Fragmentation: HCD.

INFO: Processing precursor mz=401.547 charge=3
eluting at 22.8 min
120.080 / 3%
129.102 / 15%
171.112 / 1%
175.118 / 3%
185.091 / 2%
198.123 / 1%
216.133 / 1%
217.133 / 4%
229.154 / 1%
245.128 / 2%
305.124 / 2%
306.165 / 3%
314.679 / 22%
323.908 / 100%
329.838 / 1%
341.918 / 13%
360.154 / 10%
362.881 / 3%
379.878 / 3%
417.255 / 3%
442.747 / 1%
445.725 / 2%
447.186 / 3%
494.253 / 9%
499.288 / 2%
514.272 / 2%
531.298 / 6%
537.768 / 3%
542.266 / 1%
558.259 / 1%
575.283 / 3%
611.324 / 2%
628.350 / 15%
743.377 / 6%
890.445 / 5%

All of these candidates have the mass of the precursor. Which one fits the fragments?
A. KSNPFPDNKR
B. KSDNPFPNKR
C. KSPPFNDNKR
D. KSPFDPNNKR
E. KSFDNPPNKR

Option D, KSPFDPNNKR.

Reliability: high
Ions assigned: y1 = 175.118 | y3 = 417.255 | y4 = 531.298 | y5 = 628.350 | y5++ = 314.679 | y6 = 743.377 | y7 = 890.445 | y7++ = 445.725 | y8++ = 494.253 | y8+++ = 329.838 | y9++ = 537.768 | b2 = 216.133 | b5 = 575.283 | y4-NH3 = 514.272 | y5-NH3 = 611.324 | y5-NH3++ = 306.165 | b2-H2O = 198.123 | b5-NH3 = 558.259 | int PFD = 360.154 | int SPFD = 447.186 | immonium F = 120.080